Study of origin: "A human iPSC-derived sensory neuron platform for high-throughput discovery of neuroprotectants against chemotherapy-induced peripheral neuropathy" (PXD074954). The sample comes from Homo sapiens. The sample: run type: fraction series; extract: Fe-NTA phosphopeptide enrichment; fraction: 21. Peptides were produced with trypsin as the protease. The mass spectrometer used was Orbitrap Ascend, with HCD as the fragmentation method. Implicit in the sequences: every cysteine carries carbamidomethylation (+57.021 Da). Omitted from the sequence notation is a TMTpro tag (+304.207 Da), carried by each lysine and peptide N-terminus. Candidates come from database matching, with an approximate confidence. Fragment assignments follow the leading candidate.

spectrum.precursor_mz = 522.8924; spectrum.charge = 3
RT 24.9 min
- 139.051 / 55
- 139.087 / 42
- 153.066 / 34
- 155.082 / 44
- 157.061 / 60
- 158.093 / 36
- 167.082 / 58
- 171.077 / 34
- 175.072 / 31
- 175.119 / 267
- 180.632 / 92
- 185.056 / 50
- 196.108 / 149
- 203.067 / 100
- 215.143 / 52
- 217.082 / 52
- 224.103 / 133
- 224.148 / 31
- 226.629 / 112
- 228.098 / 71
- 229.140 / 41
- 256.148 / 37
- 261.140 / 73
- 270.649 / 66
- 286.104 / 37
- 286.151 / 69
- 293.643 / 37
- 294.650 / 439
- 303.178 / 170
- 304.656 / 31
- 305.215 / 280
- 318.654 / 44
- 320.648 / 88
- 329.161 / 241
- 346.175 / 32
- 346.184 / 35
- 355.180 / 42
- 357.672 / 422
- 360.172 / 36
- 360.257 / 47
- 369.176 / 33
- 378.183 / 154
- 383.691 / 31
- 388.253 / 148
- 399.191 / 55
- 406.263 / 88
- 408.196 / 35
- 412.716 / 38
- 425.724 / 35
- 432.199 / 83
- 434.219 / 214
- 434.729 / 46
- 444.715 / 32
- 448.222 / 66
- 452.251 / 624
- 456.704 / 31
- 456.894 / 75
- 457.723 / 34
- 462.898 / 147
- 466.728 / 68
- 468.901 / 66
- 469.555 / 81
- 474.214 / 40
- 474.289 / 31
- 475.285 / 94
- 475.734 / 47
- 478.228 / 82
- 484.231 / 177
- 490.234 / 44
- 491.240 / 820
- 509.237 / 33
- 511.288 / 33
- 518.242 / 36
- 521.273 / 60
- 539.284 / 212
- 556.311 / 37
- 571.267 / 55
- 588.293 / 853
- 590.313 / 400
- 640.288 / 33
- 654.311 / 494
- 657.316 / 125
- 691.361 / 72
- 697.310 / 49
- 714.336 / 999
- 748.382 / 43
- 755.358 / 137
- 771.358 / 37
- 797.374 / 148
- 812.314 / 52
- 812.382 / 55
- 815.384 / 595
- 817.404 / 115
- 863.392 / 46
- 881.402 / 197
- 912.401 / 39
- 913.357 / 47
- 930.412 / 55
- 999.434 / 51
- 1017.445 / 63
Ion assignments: 175.119 y1+ +R, 303.178 y2+ +Q, 434.219 y3+ +M, 491.240 y4+ +G, 588.293 y5+ +P, 294.650 y5++, 812.314 y7+ +GS[+79.9663], 913.357 y8+ +T, 452.251 b1+ +M[+15.9949], 539.284 b2+ +S, 654.311 b3+ +D, 755.358 b4+ +T, 812.382 b5+ +G, 158.093 y1-NH3+, 286.151 y2-NH3+, 474.214 y4-NH3+, 571.267 y5-NH3+, 657.316 y6-H3PO4+, 329.161 y6-H3PO4++, 714.336 y7-H3PO4+, 357.672 y7-H3PO4++, 815.384 y8-H3PO4+, 408.196 y8-H3PO4++, 930.412 y9-H3PO4+, 1017.445 y10-H3PO4+, 475.285 b2-CH4SO+, 521.273 b2-H2O+, 590.313 b3-CH4SO+, 691.361 b4-CH4SO+, 748.382 b5-CH4SO+, 881.402 b6-H3PO4+, 511.288 a2+, 490.234 prec-H3PO4+++, 155.082 int. PG, 175.072 int. SD-CO, 185.056 int. SD-H2O, 203.067 int. SD, 217.082 int. DT, 305.215 tag ion
Top candidate: M[+15.9949]SDTGS[+79.9663]PGMQR
Estimated confidence: confident
Molecular formula: C52[13C]7H101N16[15N]2O25PS2; Monoisotopic mass: 1565.6540 Da; Explained intensity: 69%; Bonds covered: 10 of 10; Protein: Kinesin-like protein KIF1B (KIF1B, O60333); Taxon: Homo sapiens; Observed mass: 1565.655 Da; Order not fixed by the main ion series: none